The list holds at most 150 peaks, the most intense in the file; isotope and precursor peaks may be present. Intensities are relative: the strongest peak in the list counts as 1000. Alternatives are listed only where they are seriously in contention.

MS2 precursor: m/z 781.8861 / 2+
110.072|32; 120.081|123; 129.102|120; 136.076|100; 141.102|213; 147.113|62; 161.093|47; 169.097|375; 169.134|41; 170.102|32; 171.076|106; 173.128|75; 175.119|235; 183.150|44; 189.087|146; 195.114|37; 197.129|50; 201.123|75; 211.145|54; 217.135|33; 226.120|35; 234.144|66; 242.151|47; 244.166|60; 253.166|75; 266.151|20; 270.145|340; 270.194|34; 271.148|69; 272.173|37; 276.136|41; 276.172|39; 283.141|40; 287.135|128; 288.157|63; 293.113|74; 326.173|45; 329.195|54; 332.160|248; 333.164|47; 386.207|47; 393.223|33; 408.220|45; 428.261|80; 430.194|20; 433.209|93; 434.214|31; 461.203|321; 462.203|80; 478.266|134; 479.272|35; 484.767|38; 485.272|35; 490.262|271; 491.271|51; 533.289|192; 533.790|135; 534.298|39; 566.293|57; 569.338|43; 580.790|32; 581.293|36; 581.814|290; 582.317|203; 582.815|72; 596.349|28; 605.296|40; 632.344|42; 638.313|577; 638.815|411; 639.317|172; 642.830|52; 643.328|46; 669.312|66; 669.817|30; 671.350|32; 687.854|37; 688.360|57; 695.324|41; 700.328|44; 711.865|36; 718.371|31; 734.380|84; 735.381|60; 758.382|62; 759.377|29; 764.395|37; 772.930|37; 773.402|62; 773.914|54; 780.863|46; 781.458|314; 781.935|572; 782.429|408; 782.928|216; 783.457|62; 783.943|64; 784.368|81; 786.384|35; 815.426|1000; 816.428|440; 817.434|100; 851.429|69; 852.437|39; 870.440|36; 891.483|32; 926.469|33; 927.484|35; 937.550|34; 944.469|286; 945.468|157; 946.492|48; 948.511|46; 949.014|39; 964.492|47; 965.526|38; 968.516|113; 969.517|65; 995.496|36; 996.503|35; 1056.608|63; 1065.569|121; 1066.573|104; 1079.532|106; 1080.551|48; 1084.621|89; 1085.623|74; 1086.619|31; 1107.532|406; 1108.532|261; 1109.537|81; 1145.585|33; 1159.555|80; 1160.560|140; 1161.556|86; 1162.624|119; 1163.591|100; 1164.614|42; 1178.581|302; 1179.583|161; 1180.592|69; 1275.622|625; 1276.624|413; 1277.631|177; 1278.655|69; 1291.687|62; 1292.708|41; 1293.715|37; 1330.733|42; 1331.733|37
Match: TSVPAYEPLDSLDR
Est. probability: 99%
Mods: none
Error: -3.0 ppm
Intensity explained: 56%
From protein: RNA-binding protein 15 (RBM15, Q96T37)
Protein positions: 603-616
Organism: Homo sapiens
Order not fixed by the main ion series: T1-S2, L12-D13
Labelled peaks:
mz,ion
136.076,imm. Y
141.102,internal-PA-28
161.093,a2
169.097,internal-PA
169.134,internal-VP-28
170.102,internal-PA iso1
171.076,b2-18
173.128,internal-SL-28
175.119,y1
183.150,internal-PL-28
189.087,b2
197.129,internal-VP
201.123,internal-SL
211.145,internal-PL
270.145,b3-18
271.148,b3-18 iso1
288.157,b3
293.113,internal-YE
326.173,internal-PLD
332.160,internal-PAY
333.164,internal-PAY iso1
386.207,y3-17
408.220,y7^2
461.203,internal-PAYE
462.203,internal-PAYE iso1
490.262,y4
580.790,y10-18^2
581.293,y10-18^2 iso1
605.296,y5
638.313,y11^2
638.815,y11^2 iso1
639.317,y11^2 iso2
687.854,y12^2
688.360,y12^2 iso1
718.371,y6
815.426,y7
816.428,y7 iso1
817.434,y7 iso2
926.469,y8-18
944.469,y8
945.468,y8 iso1
1107.532,y9
1108.532,y9 iso1
1109.537,y9 iso2
1160.560,b11
1161.556,b11 iso1
1178.581,y10
1179.583,y10 iso1
1180.592,y10 iso2
1275.622,y11
1276.624,y11 iso1
1277.631,y11 iso2

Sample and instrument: The sample analysed here came from Homo sapiens. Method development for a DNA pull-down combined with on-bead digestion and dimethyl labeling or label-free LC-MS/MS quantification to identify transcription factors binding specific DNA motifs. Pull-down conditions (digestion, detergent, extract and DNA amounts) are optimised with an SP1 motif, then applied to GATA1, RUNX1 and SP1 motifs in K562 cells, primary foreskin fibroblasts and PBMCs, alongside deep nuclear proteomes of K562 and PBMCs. Experimental condition: material: peripheral blood mononuclear cell nuclear extract; treatment: none (nuclear proteome); extract: nuclear extract, FASP digest; method: label-free, SAX fractionation; fraction: SAX pH 11. Fragmented by HCD.